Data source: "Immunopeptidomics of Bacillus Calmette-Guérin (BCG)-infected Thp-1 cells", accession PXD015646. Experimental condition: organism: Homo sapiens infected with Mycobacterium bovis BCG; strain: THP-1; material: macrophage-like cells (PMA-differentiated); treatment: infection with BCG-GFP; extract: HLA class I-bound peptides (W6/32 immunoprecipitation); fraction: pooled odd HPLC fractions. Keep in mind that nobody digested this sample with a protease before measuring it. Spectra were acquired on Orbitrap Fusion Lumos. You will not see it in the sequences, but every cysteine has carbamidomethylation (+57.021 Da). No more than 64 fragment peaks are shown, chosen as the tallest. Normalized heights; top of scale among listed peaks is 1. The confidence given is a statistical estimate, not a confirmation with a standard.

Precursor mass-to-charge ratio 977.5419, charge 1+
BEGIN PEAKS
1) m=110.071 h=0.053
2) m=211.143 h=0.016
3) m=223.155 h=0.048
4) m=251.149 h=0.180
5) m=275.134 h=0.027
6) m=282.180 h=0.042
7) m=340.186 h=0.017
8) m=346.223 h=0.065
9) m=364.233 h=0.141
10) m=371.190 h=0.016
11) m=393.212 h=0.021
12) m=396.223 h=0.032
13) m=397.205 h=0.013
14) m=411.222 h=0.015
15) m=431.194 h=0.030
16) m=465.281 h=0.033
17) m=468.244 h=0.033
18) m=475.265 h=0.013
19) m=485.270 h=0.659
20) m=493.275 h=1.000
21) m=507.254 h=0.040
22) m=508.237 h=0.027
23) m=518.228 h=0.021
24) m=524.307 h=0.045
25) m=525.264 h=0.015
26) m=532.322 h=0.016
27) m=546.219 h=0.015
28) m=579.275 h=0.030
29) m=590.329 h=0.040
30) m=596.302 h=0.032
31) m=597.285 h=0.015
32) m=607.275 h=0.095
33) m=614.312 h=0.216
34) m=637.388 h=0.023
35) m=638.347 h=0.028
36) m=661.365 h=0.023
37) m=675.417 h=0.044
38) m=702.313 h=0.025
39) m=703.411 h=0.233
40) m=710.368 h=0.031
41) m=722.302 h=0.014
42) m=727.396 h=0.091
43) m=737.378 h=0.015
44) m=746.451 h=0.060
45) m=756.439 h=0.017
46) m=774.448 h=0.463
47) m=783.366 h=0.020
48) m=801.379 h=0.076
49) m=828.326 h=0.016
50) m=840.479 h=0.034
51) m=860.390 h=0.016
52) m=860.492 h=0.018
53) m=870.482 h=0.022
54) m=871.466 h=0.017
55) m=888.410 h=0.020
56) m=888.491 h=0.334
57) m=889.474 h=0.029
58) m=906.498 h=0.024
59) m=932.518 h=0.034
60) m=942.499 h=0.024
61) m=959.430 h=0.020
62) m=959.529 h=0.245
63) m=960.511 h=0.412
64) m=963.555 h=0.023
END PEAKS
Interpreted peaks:
* 275.13 = y3
* 485.27 = y5
* 614.31 = y6
* 727.40 = y7
* 840.48 = y8
* 251.15 = b2
* 364.23 = b3
* 493.28 = b4
* 590.33 = b5
* 703.41 = b6
* 774.45 = b7
* 888.49 = b8
* 371.19 = y4-NH3
* 468.24 = y5-NH3
* 596.30 = y6-H2O
* 597.29 = y6-NH3
* 710.37 = y7-NH3
* 475.27 = b4-H2O
* 756.44 = b7-H2O
* 870.48 = b8-H2O
* 871.47 = b8-NH3
* 223.16 = a2
* 465.28 = a4
* 675.42 = a6
* 746.45 = a7
* 860.49 = a8
* 959.53 = parent-H2O
* 960.51 = parent-NH3
* 211.14 = PL internal
* 282.18 = PLA internal
* 340.19 = IEP internal
* 396.22 = PLAN internal
* 411.22 = EPLA internal
* 110.07 = imm. H
Hits:
1) HLIEPLANA | 99%
Formula: C44H72N12O13 | Calculated mass: 976.5342 Da | Precursor mass error: +0.5 ppm | Explained intensity: 84% | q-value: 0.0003 | Source protein: Talin-1 (TLN1, Q9Y490)